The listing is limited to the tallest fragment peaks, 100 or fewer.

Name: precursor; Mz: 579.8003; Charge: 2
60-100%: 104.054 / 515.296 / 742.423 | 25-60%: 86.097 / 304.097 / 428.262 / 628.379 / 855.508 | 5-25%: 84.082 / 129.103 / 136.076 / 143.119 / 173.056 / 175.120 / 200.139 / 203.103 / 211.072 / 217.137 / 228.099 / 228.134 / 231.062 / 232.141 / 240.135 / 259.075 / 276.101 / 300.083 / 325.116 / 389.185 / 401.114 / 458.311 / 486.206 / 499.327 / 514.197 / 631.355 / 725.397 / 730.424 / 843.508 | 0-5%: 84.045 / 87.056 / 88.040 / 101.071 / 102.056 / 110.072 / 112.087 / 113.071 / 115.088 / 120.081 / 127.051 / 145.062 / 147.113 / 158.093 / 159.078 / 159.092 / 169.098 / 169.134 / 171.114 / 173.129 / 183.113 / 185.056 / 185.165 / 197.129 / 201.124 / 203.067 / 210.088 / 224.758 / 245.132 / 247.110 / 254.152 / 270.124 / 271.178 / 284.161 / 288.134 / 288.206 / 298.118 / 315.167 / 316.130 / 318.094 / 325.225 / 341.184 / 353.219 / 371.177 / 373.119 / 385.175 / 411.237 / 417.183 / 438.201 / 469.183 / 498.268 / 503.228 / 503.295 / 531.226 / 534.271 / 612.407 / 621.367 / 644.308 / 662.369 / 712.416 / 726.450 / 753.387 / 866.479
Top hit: N[+0.9840]GMINISPVGR
Estimated confidence: 99%
Also possible: none
Modifications: deamidation on N1; Theoretical neutral mass: 1157.5863 Da; Mass error: -0.2 ppm; Matched intensity: 70%; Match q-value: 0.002; Organism: Gibberella zeae; Precursor neutral mass: 1157.586 Da
Explained peaks: [(742.423, "y7"), (515.296, "y5"), (104.054, "imm(M)"), (86.097, "imm(L/I)"), (628.379, "y6"), (304.097, "b3"), (428.262, "y4"), (855.508, "y8"), (228.134, "internal IN"), (175.120, "y1"), (725.397, "y7-NH3"), (276.101, "a3"), (173.056, "b2"), (217.137, "internal MI-CO"), (389.185, "a4"), (514.197, "b5-NH3"), (232.141, "y2"), (200.139, "internal IN-CO"), (417.183, "b4"), (411.237, "y4-NH3"), (201.124, "internal IS"), (245.132, "internal MI"), (341.184, "internal SPVG"), (173.129, "internal IS-CO"), (531.226, "b5"), (644.308, "b6"), (158.093, "y1-NH3"), (498.268, "y5-NH3"), (145.062, "a2"), (197.129, "internal PV"), (169.134, "internal PV-CO"), (88.040, "a1"), (284.161, "internal SPV"), (315.167, "internal NIS"), (183.113, "internal IS-H2O"), (87.056, "imm(N)"), (112.087, "imm(R-NH3)"), (503.228, "a5"), (254.152, "internal PVG")]

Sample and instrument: The sample derives from Fusarium graminearum. The study characterises heat shock-induced stress granule-like structures in the wheat pathogen Fusarium graminearum, using purification followed by RNA-seq and proteomics. Proteins in the stress granule-enriched fraction were compared with whole-cell lysate under heat shock to find putative stress granule components, such as the mRNA export factor FgYra1. Stress granule-enriched fraction separated by SDS-PAGE; bands excised and trypsin digested; EASY-nLC-1000 with PepMap C18, 90 min gradient; Q Exactive, positive mode, data-dependent top-10 HCD. Recorded for this sample: extract: stress granule-enriched fraction. Enzyme: trypsin. The experiment used Q Exactive as its mass spectrometer.